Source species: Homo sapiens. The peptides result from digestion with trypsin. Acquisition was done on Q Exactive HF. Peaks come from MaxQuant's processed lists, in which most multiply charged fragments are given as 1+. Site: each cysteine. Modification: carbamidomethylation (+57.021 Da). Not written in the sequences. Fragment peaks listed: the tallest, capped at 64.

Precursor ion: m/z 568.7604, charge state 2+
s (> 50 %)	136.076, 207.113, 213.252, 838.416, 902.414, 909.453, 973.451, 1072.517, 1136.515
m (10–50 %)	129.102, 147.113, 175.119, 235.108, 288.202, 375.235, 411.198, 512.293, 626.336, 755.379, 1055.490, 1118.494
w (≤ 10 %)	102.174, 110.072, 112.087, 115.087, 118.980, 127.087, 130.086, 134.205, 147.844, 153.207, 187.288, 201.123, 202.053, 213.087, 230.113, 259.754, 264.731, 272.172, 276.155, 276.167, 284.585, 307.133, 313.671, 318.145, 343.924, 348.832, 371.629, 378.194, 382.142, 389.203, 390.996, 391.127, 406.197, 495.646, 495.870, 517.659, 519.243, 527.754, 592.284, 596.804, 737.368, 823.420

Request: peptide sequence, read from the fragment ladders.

Precursor neutral mass is 1135.506 Da (m/z 568.7604, charge state 2+).

The y series is read from the C-terminus and starts from water plus a proton (19.018):
y1 175.119: +156.101 = R
y2 288.202: +113.083 = L/I
y3 375.235: +87.033 = S
y4 512.293: +137.058 = H
y5 626.336: +114.043 = N
y6 755.379: +129.043 = E
y7 902.414: +147.035 = M(+15.99)
y8 973.451: +71.037 = A
Delta mass, final y ion to intact peptide (MH+): 163.06 = Y

Here is the b series, read from the N-terminus and starting from a proton (1.007):
b2 235.108: +234.101 = a gap that may be A + Y, or F + S, or H + P (this step gives no order)
b3 382.142: +147.034 = M(+15.99)

The spectrum matches YAM[+15.9949]ENHSLR, whose calculated mass is 1135.508 Da. The masses do not tell L from I, so that choice is not read from the ladders.

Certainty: 99%
Ions assigned:
  110.072 imm H
  112.087 imm R-NH3
  136.076 imm Y
  175.119 y1
  201.123 int. SL
  207.113 a2
  235.108 b2
  288.202 y2
  313.671 y5 2+
  318.145 b3-CH4SO
  375.235 y3
  378.194 y6 2+
  382.142 b3
  391.127 int. M[+15.9949]EN
  512.293 y4
  626.336 y5
  737.368 y6-H2O
  755.379 y6
  838.416 y7-CH4SO
  902.414 y7
  909.453 y8-CH4SO
  973.451 y8
  1136.515 precursor